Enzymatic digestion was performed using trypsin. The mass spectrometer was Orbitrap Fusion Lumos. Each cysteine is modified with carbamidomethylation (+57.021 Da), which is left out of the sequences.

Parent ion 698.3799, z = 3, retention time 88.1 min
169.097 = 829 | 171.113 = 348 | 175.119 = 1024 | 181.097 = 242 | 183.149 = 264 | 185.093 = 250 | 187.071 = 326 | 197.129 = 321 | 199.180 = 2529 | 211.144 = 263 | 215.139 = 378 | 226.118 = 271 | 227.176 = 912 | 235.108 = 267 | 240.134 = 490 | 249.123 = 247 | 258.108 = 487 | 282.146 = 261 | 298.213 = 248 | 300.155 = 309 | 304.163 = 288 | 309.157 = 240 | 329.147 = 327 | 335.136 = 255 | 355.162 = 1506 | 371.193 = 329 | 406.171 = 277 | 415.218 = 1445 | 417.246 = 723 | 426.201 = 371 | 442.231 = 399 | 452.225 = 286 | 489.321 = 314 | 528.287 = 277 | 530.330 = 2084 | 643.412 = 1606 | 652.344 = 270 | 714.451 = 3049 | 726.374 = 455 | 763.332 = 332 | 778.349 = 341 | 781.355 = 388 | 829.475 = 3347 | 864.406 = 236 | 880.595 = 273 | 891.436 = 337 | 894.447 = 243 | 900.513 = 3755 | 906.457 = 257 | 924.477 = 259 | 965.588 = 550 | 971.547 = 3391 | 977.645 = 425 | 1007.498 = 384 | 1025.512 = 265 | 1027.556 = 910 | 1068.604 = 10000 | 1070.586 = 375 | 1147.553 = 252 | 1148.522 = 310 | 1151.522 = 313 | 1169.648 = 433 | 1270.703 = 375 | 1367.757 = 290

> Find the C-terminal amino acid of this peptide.
Residue: arginine (R).

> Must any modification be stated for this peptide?
Nope.

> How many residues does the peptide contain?
It has 21 residues.

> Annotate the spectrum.
1068.604  y10
900.513  y8
971.547  y9
829.475  y7
714.451  y6
199.180  a2
530.330  y4
643.412  y5
355.162  internal-PAAD
175.119  y1
227.176  b2
169.097  internal-PA
417.246  y3
240.134  internal-PAA
258.108  internal-GEA
726.374  b8
1169.648  y11
1270.703  y12
426.201  internal-PAADA
171.113  internal-IG
371.193  internal-IGEA
329.147  internal-GEAA
187.071  internal-GE
300.155  internal-IGE
1367.757  y13
304.163  y2
1025.512  b11
282.146  internal-IGE-H2O
924.477  b10
906.457  b10-H2O
298.213  internal-AIL

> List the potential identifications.
IIGEAANGPTTPAADAILLER (0.99)

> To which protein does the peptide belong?
glutamate dehydrogenase [NAD(P)(+)] (g.39802, A0A1B6EYJ5, Cuerna arida), residues 391 to 411 (not unique: other genes encoding it, 1).

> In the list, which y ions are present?
y1, y2, y3, y4, y5, y6, y7, y8, y9, y10, y11, y12 and y13.

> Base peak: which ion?
At m/z 1068.604: y10, corresponding to the last 10 residues (PAADAILLER), charge 1+.

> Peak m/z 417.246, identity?
m/z 417.246 is identified as y3, representing the last 3 residues (LER), charge 1+.